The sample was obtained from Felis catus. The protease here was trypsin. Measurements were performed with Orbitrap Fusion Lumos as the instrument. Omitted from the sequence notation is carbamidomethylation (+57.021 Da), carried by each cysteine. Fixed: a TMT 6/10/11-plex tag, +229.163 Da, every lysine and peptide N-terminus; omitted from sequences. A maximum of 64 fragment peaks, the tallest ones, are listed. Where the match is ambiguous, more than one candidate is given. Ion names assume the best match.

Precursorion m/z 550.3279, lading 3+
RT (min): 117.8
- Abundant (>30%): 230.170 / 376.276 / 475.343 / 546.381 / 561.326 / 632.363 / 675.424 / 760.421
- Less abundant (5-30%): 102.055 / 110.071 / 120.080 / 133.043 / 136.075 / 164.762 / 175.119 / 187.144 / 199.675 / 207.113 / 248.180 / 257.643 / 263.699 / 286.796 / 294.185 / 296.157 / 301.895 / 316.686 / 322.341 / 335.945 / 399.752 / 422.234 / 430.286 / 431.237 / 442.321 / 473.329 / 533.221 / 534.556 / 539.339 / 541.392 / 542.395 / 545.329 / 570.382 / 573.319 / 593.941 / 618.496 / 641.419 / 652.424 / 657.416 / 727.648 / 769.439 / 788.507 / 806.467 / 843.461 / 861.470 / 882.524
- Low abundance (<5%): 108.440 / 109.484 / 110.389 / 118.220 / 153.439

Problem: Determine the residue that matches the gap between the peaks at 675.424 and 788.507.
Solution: Here the gap is 113.083, a match for leucine or isoleucine (L/I) with its residue mass of 113.084.

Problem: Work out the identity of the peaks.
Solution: 376.276 = y1, 475.343 = y2, 546.381 = y3, 675.424 = y4, 788.507 = y5, 430.286 = b2, 561.326 = b3, 632.363 = b4, 760.421 = b5, 861.470 = b6, 657.416 = y4-H2O, 843.461 = b6-H2O, 102.055 = immonium E, 230.170 = cleaved tag

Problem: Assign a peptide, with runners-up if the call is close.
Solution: SLMAQTLEAVK
ID confidence: 99%

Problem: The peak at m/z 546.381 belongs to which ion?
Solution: m/z 546.381 is identified as y3, representing the last 3 residues (AVK), charge 1+.

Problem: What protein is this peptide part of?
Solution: Small ribosomal subunit protein uS7 domain-containing protein (PTGES2, A0ABI8AJZ5), residues 194 to 204.